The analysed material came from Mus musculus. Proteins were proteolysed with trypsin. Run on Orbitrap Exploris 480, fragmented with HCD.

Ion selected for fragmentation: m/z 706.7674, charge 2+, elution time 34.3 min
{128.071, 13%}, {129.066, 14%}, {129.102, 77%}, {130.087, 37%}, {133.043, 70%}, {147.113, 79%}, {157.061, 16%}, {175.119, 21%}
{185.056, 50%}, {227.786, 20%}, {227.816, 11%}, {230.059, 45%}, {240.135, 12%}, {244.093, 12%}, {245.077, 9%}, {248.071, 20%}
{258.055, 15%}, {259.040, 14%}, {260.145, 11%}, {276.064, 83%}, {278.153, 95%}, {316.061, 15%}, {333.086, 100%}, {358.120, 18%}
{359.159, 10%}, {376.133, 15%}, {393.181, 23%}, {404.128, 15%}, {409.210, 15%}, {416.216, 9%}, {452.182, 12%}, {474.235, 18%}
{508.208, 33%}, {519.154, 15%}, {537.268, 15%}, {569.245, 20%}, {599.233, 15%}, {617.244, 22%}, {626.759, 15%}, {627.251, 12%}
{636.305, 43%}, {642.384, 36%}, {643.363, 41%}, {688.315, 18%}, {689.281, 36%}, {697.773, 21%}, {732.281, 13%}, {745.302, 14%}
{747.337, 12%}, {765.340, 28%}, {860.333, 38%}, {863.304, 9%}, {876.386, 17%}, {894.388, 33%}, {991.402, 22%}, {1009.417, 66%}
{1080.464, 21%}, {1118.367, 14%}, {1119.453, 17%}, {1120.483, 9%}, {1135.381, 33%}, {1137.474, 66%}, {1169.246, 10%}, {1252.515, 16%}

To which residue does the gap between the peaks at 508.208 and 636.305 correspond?
Measured gap 128.097 versus residue mass 128.095: a match to lysine (K).

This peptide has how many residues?
The peptide has 12 residues.

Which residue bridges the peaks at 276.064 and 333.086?
With a residue mass of 57.021, glycine (G) matches the gap of 57.022.

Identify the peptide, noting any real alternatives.
C[Carbamidomethyl]DGADEEKDDMK (99%)

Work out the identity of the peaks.
129.07 int(GA), 129.10 y1-18, 130.09 y1-17, 133.04 a1, 147.11 y1, 244.09 int(DGA), 245.08 int(DE), 248.07 a2, 258.06 b2-18, 260.15 y2-18, 276.06 b2, 278.15 y2, 333.09 b3, 359.16 int(KDD), 393.18 y3, 404.13 b4, 508.21 y4, 519.15 b5, 569.25 y10^2, 626.76 y11^2, 636.31 y5, 697.77 p-18^2, 747.34 y6-18, 765.34 y6, 876.39 y7-18, 894.39 y7, 991.40 y8-18, 1009.42 y8, 1080.46 y9, 1118.37 b10-17, 1119.45 y10-18, 1135.38 b10, 1137.47 y10, 1252.52 y11

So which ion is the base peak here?
The m/z 333.086 peak is b3, meaning the first 3 residues (CDG), charge 1+.

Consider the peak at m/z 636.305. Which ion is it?
Peak at m/z 636.305, assigned y5: the last 5 residues (KDDMK), charge 1+.

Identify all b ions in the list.
b2, b3, b4, b5 and b10.